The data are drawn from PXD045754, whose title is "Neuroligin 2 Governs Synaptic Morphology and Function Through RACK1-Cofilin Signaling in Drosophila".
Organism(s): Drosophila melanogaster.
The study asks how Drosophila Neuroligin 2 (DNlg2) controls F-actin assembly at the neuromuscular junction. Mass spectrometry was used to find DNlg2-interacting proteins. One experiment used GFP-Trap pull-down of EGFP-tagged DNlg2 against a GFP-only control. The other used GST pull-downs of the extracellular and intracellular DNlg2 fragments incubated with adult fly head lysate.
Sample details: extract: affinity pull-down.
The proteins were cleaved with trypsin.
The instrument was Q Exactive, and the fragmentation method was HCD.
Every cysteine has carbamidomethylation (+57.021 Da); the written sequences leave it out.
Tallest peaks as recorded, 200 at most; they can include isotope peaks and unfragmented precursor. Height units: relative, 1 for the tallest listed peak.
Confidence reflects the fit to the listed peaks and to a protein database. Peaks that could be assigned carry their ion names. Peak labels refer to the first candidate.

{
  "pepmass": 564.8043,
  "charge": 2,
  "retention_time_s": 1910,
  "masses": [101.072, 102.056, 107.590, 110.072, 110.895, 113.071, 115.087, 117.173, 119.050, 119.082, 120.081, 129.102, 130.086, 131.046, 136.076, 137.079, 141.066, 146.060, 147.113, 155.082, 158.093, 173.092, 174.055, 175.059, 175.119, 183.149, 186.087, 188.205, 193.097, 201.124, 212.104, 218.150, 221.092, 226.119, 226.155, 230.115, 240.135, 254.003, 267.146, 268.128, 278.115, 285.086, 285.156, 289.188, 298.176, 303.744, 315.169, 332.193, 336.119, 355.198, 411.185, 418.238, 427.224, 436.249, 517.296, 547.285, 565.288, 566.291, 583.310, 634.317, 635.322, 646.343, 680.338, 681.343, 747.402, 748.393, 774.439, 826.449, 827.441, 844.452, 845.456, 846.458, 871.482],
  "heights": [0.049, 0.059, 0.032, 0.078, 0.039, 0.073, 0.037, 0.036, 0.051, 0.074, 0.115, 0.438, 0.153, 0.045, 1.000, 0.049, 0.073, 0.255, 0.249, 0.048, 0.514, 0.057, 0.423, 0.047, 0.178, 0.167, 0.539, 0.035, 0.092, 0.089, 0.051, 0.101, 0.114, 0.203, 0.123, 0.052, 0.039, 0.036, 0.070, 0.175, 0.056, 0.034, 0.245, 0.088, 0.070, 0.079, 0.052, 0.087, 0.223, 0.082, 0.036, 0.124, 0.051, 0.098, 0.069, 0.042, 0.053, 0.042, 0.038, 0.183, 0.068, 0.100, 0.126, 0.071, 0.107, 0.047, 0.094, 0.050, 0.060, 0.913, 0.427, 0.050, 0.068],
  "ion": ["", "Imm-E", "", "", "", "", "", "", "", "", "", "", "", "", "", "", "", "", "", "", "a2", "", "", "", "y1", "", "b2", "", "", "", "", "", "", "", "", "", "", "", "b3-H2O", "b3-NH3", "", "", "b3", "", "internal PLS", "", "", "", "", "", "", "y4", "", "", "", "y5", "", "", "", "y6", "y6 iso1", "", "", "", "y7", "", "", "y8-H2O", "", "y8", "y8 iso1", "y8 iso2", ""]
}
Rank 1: NAVPLSESVGR (firm)
Modifications: none
Chemical formula: C47H81N15O17
Mass error: +0.5 ppm
Backbone bonds with an ion: 7 of 10
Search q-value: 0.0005